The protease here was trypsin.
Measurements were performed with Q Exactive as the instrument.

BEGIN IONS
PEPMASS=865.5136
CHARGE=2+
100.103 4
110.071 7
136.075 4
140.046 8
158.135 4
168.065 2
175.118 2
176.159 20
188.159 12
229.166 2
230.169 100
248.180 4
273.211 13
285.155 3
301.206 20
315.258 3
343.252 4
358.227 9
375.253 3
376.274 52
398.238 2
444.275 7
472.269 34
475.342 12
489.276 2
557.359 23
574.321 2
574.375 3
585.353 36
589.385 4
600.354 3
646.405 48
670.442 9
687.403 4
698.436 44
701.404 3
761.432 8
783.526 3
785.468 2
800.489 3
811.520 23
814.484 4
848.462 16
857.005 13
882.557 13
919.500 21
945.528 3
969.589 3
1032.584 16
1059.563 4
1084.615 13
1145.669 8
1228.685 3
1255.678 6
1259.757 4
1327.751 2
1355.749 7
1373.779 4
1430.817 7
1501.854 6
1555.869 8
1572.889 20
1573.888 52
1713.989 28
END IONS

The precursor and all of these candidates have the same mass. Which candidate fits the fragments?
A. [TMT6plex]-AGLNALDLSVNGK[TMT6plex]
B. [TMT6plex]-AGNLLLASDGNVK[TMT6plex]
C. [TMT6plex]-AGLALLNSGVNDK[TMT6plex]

Final answer: B, [TMT6plex]-AGNLLLASDGNVK[TMT6plex]. How many b and y ions does each candidate match? 7 for A, 19 for B and 7 for C.

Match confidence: 99%
Peak labels: {"376.274": "y(1)", "475.342": "y(2)", "589.385": "y(3)", "646.405": "y(4)", "761.432": "y(5)", "848.462": "y(6)", "919.500": "y(7)", "1032.584": "y(8)", "1145.669": "y(9)", "301.206": "b(1)", "358.227": "b(2)", "472.269": "b(3)", "585.353": "b(4)", "698.436": "b(5)", "811.520": "b(6)", "882.557": "b(7)", "969.589": "b(8)", "1084.615": "b(9)", "1255.678": "b(11)", "273.211": "a(1)", "444.275": "a(3)", "557.359": "a(4)", "670.442": "a(5)", "783.526": "a(6)", "285.155": "internal GNL", "398.238": "internal GNLL", "230.169": "tag ion"}